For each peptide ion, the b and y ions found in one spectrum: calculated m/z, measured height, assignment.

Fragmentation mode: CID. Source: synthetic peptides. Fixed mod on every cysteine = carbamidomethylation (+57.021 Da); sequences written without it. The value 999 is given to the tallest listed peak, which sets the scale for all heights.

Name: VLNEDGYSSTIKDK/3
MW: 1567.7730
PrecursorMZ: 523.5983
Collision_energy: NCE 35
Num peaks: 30
195.621 1 y3++
213.160 296 b2
262.140 12 y2
302.687 3 y5++
327.203 32 b3
389.719 9 y7++
390.235 22 y3
456.245 24 b4
471.251 10 y8++
503.319 18 y4
557.275 84 y10++
571.272 17 b5
604.366 14 y5
628.294 5 b6
654.328 3 b12++
678.818 999 y12++
691.398 15 y6
711.841 26 b13++
735.360 526 y13++
778.430 26 y7
791.357 5 b7
878.389 2 b8
941.494 3 y8
965.421 1 b9
998.515 26 y9
1066.469 1 b10
1113.542 12 y10
1179.553 1 b11
1242.585 1 y11
1307.648 1 b12

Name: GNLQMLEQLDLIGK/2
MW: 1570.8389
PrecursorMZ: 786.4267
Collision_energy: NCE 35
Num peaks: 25
285.156 40 b3
317.218 150 y3
393.740 3 y7++
413.214 46 b4
430.302 110 y4
458.261 3 y8++
514.803 3 y9++
544.255 92 b5
545.329 326 y5
644.352 140 y11++
657.339 178 b6
658.413 216 y6
700.895 222 y12++
757.916 97 y13++
914.440 98 b8
915.515 605 y8
1027.524 196 b9
1028.599 518 y9
1142.551 145 b10
1159.639 477 y10
1255.635 271 b11
1287.698 129 y11
1368.719 999 b12
1400.782 9 y12
1425.741 69 b13

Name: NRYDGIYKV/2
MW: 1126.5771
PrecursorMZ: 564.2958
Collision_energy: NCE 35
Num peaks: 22
246.181 126 y2
261.668 1 y4++
271.151 14 b2
275.124 20 b4++
290.179 1 y5++
360.177 9 b6++
409.245 116 y3
429.224 5 y7++
434.215 23 b3
441.709 7 b7++
505.756 65 b8++
507.274 11 y8++
522.329 6 y4
549.242 309 b4
579.350 142 y5
606.263 32 b5
694.377 8 y6
719.347 700 b6
857.440 16 y7
882.410 999 b7
1010.505 53 b8
1013.541 1 y8